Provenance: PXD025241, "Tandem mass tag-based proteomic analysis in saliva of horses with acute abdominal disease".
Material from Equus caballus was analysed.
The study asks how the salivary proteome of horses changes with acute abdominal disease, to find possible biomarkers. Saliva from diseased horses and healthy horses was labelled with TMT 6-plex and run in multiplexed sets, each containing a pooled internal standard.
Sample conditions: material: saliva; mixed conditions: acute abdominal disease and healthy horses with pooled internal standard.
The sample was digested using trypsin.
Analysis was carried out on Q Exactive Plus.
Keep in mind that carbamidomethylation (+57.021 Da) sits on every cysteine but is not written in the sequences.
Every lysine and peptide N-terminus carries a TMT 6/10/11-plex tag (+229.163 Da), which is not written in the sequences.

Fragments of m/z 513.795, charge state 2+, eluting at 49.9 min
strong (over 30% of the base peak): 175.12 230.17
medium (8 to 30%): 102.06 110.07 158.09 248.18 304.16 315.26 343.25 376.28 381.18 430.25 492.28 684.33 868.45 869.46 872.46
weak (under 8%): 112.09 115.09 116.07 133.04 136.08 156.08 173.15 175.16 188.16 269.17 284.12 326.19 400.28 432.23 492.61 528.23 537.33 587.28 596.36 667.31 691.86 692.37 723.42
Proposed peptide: LPPGEER
Confidence in the match: almost certain
Mods: only the fixed ones | From protein: Serine peptidase inhibitor Kazal type 9 (SPINK9, A0A3Q2GVS1) | Residues: 38-44 | Order not fixed by the main ion series: P3-E5
What each peak is: {"immonium E": 102.06, "immonium R-NH3": 112.09, "y1-NH3": 158.09, "y1": 175.12, "tag ion": 230.17, "internal PGE": 284.12, "y2": 304.16, "a1": 315.26, "b1": 343.25, "internal PPGE": 381.18, "y5": 587.28, "y6-NH3": 667.31, "y6": 684.33, "b5": 723.42}